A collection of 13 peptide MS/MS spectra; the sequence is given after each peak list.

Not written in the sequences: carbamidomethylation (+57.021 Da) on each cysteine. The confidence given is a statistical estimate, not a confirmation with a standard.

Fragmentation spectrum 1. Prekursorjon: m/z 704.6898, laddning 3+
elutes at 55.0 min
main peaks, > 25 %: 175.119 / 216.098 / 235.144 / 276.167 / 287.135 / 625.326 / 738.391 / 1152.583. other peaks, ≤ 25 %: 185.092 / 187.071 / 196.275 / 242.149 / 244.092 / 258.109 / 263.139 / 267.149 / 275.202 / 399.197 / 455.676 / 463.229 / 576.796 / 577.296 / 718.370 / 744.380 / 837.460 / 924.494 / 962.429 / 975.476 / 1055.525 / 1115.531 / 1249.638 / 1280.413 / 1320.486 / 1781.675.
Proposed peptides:
1. VYSQAAVGSPPMSVPHLDTR | highly likely
Elemental formula: C92H146N26O29S | Explained intensity: 75% | Bond coverage: 9 of 19
Fragment ions: 276.167: y2, 738.391: y6, 625.326: y11++, 235.144: a2, 1152.583: y10, 287.135: internal SQA, 175.119: y1, 216.098: internal SQ, 1249.638: y11, 924.494: y8, 263.139: b2, 242.149: internal AAV, 1055.525: y9, 837.460: y7, 185.092: internal SP, 463.229: internal PHLD, 577.296: y10++ iso1, 576.796: y10++

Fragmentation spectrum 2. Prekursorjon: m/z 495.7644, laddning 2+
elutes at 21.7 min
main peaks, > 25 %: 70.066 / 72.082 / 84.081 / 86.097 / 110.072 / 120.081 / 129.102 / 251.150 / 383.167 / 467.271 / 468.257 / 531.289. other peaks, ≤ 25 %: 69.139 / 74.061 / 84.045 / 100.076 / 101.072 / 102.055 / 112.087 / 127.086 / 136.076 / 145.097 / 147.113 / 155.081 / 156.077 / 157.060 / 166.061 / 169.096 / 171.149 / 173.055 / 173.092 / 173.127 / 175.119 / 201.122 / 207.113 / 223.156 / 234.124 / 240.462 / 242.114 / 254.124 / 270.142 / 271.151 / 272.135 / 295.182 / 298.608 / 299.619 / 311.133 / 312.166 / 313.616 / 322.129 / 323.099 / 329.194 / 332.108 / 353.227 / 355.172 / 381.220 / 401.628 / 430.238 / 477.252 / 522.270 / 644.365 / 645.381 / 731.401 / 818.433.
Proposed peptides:
1. ATSSITTPGR | almost certain
Elemental formula: C40H71N13O16 | Explained intensity: 31% | Bond coverage: 7 of 9
Fragment ions: 86.097: Imm-L/I, 531.289: y5, 70.066: Imm-P, 145.097: a2, 173.092: b2, 818.433: y8, 430.238: y4, 155.081: b2-H2O, 175.119: y1, 329.194: y3, 731.401: y7, 312.166: y3-NH3, 112.087: Imm-R-NH3, 644.365: y6, 74.061: Imm-T, 242.114: b3-H2O

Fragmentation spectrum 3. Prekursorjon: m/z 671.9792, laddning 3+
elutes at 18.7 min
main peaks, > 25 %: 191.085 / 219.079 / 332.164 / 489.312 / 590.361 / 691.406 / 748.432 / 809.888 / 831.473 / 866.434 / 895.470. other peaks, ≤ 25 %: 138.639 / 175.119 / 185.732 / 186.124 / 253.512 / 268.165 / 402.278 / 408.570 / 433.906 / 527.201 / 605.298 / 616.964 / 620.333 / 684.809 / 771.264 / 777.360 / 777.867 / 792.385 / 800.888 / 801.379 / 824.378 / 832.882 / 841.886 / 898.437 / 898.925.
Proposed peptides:
1. M(ox)ALEGKDDNEM(ox)GTTSVRK | almost certain
Elemental formula: C79H136N24O33S2 | Explained intensity: 74% | Bond coverage: 10 of 17
Fragment ions: 191.085: a2, 748.432: y7, 219.079: b2, 332.164: b3, 590.361: y5, 489.312: y4, 895.470: y8, 691.406: y6, 809.888: y15-CH4SO++, 831.473: y8-CH4SO, 866.434: y16-CH4SO++, 898.437: y16++, 268.165: b3-CH4SO, 186.124: internal GK, 684.809: y12++, 777.867: y14++ iso1, 777.360: y14++, 841.886: y15++, 832.882: y15-H2O++, 402.278: y3

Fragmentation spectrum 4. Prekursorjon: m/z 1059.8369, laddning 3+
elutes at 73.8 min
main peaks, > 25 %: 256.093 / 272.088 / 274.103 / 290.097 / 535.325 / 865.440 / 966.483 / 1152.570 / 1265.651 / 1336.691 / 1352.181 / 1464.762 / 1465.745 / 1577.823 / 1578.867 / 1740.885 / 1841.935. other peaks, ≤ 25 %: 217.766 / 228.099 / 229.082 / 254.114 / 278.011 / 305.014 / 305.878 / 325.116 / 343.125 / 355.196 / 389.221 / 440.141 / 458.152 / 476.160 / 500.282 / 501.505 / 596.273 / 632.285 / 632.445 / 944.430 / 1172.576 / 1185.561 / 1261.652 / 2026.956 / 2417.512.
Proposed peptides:
1. DASSDPSSSTATGTATYLGAALWTSNEPYKK | highly likely
Elemental formula: C137H209N35O52 | Explained intensity: 65% | Bond coverage: 13 of 30
Fragment ions: 1464.762: y13, 1152.570: y9, 535.325: y4, 966.483: y8, 865.440: y7, 1577.823: y14, 1265.651: y10, 274.103: b3, 1336.691: y11, 272.088: internal SSD-H2O, 1841.935: y16, 290.097: internal SSD, 256.093: b3-H2O, 1740.885: y15, 458.152: b5-H2O, 389.221: internal PYK, 343.125: b4-H2O, 1172.576: y22++, 476.160: b5

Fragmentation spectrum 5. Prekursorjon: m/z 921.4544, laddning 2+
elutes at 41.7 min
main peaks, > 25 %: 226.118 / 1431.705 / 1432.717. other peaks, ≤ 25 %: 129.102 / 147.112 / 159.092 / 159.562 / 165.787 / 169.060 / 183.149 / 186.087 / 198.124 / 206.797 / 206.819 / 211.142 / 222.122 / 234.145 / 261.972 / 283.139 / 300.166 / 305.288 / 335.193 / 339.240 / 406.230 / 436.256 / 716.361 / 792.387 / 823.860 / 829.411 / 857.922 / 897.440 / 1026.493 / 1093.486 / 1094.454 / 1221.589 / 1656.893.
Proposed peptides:
1. ANPQPIKDADAWEATSK | almost certain
Elemental formula: C80H124N22O28 | Explained intensity: 51% | Bond coverage: 10 of 16
Fragment ions: 1432.717: y13 iso1, 1431.705: y13, 234.145: y2, 129.102: y1-H2O, 1221.589: y11, 1093.486: y10, 335.193: y3, 339.240: internal PIK, 186.087: b2, 406.230: y4, 792.387: y7, 716.361: y13++, 147.112: y1, 159.092: Imm-W, 283.139: b3, 436.256: internal PQPI, 169.060: b2-NH3

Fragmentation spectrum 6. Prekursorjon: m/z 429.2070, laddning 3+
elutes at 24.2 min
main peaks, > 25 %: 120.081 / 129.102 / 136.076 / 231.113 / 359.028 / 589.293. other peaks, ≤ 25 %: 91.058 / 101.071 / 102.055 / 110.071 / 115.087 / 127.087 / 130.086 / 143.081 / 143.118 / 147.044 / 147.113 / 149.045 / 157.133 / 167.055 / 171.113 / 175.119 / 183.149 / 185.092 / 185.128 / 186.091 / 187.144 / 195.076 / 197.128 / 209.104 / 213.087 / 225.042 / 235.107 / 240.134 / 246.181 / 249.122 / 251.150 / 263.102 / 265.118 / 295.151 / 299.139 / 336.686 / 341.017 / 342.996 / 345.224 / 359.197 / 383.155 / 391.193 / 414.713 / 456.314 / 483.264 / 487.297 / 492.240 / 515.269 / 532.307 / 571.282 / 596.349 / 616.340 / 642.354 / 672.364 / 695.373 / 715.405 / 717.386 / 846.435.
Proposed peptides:
1. EFYEKPTSER | almost certain
Elemental formula: C57H84N14O20 | Explained intensity: 36% | Bond coverage: 6 of 9
Fragment ions: 136.076: Imm-Y, 589.293: y5, 120.081: Imm-F, 175.119: y1, 102.055: a1, 492.240: y4, 359.197: y6++, 249.122: a2, 295.151: y5++, 391.193: y3, 571.282: y5-H2O, 717.386: y6, 414.713: y7-H2O++, 846.435: y7

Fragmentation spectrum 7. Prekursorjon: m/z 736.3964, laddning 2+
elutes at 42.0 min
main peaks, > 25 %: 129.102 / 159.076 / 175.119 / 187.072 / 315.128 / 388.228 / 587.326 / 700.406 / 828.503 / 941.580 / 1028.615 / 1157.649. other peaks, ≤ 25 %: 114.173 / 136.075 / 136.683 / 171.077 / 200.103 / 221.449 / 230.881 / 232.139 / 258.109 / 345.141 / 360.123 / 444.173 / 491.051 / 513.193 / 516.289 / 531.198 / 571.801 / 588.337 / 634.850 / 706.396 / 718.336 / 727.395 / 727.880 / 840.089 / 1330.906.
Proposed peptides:
1. DAQESLKLAQGVGR | almost certain
Elemental formula: C61H106N20O22 | Explained intensity: 77% | Bond coverage: 11 of 13
Fragment ions: 700.406: y7, 828.503: y8, 1028.615: y10, 587.326: y6, 187.072: b2, 941.580: y9, 388.228: y4, 159.076: a2, 1157.649: y11, 175.119: y1, 315.128: b3, 258.109: internal QE, 727.395: prec-H2O++, 516.289: y5, 727.880: prec-NH3++, 513.193: b5-H2O, 531.198: b5, 345.141: internal QES, 200.103: internal AQ, 634.850: y12-NH3++, 444.173: b4, 232.139: y2

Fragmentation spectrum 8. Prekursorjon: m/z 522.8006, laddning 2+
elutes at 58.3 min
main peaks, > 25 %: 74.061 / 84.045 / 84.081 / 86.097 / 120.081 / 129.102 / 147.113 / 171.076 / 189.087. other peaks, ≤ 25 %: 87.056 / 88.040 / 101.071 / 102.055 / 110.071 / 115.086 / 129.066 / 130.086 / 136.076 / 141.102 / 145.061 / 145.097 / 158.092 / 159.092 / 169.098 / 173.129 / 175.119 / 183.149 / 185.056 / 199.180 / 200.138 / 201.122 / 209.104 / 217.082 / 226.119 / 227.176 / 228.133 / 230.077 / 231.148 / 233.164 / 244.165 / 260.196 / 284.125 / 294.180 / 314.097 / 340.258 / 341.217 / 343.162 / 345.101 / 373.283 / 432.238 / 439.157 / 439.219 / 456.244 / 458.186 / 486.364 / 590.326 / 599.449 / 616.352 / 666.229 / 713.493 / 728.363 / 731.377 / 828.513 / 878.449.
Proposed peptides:
1. TDDNLLLLK | almost certain
Elemental formula: C46H81N11O16 | Explained intensity: 55% | Bond coverage: 7 of 8
Fragment ions: 86.097: Imm-L/I, 129.102: y1-H2O, 84.081: Imm-K-NH3, 74.061: a1, 147.113: y1, 189.087: a2, 343.162: internal DNL, 260.196: y2, 130.086: y1-NH3, 217.082: b2, 373.283: y3, 456.244: internal DNLL, 828.513: y7, 87.056: Imm-N, 486.364: y4, 88.040: Imm-D, 341.217: internal NLL, 599.449: y5, 340.258: internal LLL, 345.101: internal DDN, 458.186: internal DDNL, 713.493: y6, 314.097: b3-H2O

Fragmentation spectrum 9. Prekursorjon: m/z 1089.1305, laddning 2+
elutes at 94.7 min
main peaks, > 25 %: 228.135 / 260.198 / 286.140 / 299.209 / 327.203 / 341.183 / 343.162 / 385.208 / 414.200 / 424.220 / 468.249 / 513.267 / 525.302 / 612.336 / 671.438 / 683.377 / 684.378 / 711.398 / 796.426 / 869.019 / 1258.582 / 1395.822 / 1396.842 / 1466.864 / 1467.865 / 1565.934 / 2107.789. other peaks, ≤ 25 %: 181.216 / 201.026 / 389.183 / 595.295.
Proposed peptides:
1. VGAVDAVVAPDKLAEAALNLIK | highly likely
Elemental formula: C98H169N25O30 | Explained intensity: 68% | Bond coverage: 8 of 21
Fragment ions: 1395.822: y13, 612.336: b7, 228.135: b3, 513.267: b6, 1467.865: y14 iso1, 1466.864: y14, 1565.934: y15, 327.203: b4, 343.162: internal GAVD, 385.208: internal VDAV, 341.183: internal PDK, 286.140: internal AVD, 671.438: y6, 525.302: internal PDKLA, 299.209: a4, 260.198: y2, 711.398: b8, 424.220: b5-H2O

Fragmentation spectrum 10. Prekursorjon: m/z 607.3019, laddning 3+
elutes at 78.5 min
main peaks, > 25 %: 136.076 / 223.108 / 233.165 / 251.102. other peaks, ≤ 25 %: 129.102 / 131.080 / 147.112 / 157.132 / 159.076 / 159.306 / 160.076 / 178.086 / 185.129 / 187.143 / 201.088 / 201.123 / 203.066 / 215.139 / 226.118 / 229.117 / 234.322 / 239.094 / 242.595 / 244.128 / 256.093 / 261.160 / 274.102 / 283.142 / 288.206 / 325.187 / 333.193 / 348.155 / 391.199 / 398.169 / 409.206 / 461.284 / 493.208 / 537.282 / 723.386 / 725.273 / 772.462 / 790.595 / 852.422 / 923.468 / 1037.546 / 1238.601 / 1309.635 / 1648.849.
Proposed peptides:
1. SYFLASDIAEFDKWK | almost certain
Elemental formula: C87H122N18O25 | Explained intensity: 74% | Bond coverage: 9 of 14
Fragment ions: 223.108: a2, 233.165: internal FL-CO, 136.076: Imm-Y, 251.102: b2, 129.102: y1-H2O, 261.160: internal FL, 723.386: y5, 201.123: internal DI-CO, 1238.601: y10, 147.112: y1, 157.132: internal LA-CO, 461.284: y3, 391.199: internal FDK, 852.422: y6, 185.129: internal LA, 229.117: internal DI, 274.102: internal ASD, 1309.635: y11, 398.169: b3, 333.193: y2, 201.088: internal AE, 348.155: internal AEF, 159.076: internal AS, 244.128: internal DK, 256.093: internal ASD-H2O, 131.080: internal AS-CO, 203.066: internal SD

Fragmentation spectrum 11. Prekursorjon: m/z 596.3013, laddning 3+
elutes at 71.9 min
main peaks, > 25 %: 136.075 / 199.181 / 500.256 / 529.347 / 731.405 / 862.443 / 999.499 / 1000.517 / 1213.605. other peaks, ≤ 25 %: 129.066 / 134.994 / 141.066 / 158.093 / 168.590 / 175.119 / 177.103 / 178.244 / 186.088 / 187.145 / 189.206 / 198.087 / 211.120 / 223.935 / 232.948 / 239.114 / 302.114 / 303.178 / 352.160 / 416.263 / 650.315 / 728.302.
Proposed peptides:
1. AGFNAIDVHMSDILAGR | almost certain
Elemental formula: C77H123N23O24S | Explained intensity: 62% | Bond coverage: 9 of 16
Fragment ions: 862.443: y8, 731.405: y7, 999.499: y9, 500.256: y9++, 529.347: y5, 1213.605: y11, 175.119: y1, 158.093: y1-NH3, 186.088: internal NA, 352.160: internal DVH, 416.263: y4, 129.066: b2, 303.178: y3

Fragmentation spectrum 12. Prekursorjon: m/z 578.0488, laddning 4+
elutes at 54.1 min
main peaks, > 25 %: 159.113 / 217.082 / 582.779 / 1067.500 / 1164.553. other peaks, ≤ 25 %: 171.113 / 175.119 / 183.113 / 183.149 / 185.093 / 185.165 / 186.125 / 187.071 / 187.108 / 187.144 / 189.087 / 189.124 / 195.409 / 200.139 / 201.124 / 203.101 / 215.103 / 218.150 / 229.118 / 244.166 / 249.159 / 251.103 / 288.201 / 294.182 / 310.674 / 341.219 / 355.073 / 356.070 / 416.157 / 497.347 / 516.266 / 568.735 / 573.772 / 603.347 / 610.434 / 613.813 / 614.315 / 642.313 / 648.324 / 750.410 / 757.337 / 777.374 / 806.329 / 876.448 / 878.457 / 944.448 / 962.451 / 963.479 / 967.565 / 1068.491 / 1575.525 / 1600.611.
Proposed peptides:
1. YKGEGLEVIGVPSDDFKQEAK | highly likely
Elemental formula: C103H161N25O35 | Explained intensity: 31% | Bond coverage: 7 of 20
Fragment ions: 582.779: y10++, 1164.553: y10, 1067.500: y9, 777.374: b7, 876.448: b8, 218.150: y2, 573.772: y10-H2O++, 750.410: y6, 201.124: y2-NH3, 962.451: y8-H2O, 200.139: y2-H2O, 603.347: y5

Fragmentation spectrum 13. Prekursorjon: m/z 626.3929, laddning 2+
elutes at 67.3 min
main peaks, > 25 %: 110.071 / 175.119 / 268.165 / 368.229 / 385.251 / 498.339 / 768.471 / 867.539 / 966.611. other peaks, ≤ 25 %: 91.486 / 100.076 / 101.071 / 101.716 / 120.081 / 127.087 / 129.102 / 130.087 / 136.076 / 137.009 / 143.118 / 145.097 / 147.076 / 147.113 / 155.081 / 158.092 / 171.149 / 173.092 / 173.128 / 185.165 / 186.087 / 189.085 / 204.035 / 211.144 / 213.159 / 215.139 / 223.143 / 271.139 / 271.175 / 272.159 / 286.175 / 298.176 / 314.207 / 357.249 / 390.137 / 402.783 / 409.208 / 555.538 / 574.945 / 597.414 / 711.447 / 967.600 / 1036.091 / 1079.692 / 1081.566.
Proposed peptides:
1. ATLVVGNVLPLR | almost certain
Elemental formula: C57H102N16O15 | Explained intensity: 68% | Bond coverage: 8 of 11
Fragment ions: 768.471: y7, 867.539: b9, 268.165: b3-H2O, 966.611: y9, 368.229: y3-NH3, 175.119: y1, 498.339: y4, 185.165: internal LV-CO, 286.175: b3, 155.081: b2-H2O, 173.092: b2, 711.447: y6, 215.139: internal TL, 213.159: internal LV, 271.139: internal VGN, 145.097: a2, 597.414: y5, 314.207: internal TLV, 1079.692: y10, 211.144: internal LP, 158.092: y1-NH3, 271.175: y2-NH3

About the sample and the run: Enzymatic digestion was performed using trypsin. Precursors were fragmented using HCD; instrument: Q Exactive.